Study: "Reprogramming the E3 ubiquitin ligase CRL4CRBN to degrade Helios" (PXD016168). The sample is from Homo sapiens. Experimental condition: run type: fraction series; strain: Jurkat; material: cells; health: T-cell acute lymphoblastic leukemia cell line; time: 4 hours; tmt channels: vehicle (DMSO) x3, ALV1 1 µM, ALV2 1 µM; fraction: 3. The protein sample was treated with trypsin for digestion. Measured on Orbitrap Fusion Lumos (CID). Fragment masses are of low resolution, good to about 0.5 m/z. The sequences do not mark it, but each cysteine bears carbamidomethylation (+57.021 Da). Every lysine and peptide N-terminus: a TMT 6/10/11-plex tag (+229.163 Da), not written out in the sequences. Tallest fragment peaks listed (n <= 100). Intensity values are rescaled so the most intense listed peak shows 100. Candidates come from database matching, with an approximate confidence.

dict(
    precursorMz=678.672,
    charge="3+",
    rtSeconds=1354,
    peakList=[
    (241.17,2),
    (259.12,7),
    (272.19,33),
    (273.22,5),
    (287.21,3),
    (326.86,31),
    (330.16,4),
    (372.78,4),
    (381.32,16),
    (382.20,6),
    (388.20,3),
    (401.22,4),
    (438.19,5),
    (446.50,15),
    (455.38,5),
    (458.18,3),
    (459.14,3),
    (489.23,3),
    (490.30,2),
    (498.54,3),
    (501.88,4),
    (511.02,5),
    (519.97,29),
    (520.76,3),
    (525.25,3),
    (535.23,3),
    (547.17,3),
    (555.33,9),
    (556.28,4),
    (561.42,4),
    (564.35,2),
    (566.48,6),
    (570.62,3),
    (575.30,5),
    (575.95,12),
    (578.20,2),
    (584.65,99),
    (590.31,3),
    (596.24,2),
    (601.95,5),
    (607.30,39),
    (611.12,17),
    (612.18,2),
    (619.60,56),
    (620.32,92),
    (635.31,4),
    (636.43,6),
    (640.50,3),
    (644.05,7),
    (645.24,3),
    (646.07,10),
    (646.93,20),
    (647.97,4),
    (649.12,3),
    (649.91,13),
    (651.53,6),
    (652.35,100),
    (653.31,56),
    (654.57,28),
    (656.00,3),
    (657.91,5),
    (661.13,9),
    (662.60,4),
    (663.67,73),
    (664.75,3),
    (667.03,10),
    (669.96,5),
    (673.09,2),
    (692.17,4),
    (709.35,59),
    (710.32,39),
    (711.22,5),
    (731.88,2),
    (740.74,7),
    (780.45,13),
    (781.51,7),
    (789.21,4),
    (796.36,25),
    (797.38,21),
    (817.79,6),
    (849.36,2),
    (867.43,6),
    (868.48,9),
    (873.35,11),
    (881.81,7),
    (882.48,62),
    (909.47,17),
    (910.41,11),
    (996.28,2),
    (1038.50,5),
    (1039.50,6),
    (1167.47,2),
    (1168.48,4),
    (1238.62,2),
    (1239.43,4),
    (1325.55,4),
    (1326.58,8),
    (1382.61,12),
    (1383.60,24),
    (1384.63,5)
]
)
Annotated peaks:
272.19 y2
401.22 y3
458.18 y4
555.33 y5
652.35 y6
326.86 y6(2+)
709.35 y7
796.36 y8
867.43 y9
287.21 b1
780.45 b6
909.47 b7
1038.50 b8
519.97 b8(2+)
1167.47 b9
584.65 b9(2+)
1238.62 b10
619.60 b10(2+)
1325.55 b11
663.67 b11(2+)
1382.61 b12
635.31 y6-NH3
654.57 b11-H2O(2+)
873.35 b16-H2O(2+) or b16-NH3(2+)
653.31 y6 isotope
781.51 b6 isotope
910.41 b7 isotope
Rank 1: GPPPTTEEEASGPPGEPR [99%]
Modifications: only the fixed ones
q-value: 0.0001
Source protein: Protein capicua homolog (CIC, Q96RK0)
Residues: 1031-1048
Species: Homo sapiens